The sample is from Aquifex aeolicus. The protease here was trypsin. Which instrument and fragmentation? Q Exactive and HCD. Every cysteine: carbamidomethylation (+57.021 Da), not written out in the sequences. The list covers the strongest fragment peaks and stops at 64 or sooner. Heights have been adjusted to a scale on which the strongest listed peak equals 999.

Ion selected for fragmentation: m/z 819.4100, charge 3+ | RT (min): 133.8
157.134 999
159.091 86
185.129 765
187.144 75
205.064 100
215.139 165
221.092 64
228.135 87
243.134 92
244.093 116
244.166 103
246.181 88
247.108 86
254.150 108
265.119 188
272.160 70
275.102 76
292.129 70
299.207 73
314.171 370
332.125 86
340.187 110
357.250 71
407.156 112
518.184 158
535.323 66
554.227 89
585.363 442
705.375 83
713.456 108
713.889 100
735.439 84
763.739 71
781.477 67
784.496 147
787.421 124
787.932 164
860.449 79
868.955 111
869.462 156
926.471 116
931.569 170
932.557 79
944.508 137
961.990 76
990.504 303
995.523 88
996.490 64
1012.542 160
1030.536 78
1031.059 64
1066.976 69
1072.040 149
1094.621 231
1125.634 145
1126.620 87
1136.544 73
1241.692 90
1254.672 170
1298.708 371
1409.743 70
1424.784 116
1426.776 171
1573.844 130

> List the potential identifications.
ALEYGADYFQGFYFAKPEIVK (firm, 99%)

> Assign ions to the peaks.
a(2): 157.134
b(2): 185.129
internal-LE-28: 215.139
internal-YG: 221.092
internal-LE: 243.134
internal-GAD: 244.093
y(2): 246.181
internal-YGA: 292.129
b(3): 314.171
internal-PEI: 340.187
internal-YGAD: 407.156
internal-DYFQ: 554.227
y(5): 585.363
y(12)-17(2+): 705.375
y(6): 713.456
y(12)(2+): 713.889
y(7): 784.496
y(13)(2+): 787.421
y(14)-17(2+): 860.449
y(14)(2+): 868.955
y(14)(2+) isotope: 869.462
y(15)(2+): 926.471
y(8): 931.569
y(16)(2+): 961.990
y(17)(2+): 990.504
y(18)(2+): 1072.040
y(9): 1094.621
y(19)(2+): 1136.544
y(10): 1241.692
y(11): 1298.708
y(12)-17: 1409.743
y(12): 1426.776
y(13): 1573.844

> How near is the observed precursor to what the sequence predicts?
theoretical_mz=819.4106; error=-0.7 ppm.

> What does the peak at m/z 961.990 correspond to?
m/z 961.990 is due to y(16)(2+), that is, the last 16 residues (ADYFQGFYFAKPEIVK), charge 2+.

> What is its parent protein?
HDOD domain-containing protein (aq_478, O66775), residues 176 to 196.

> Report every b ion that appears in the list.
b2 and b3.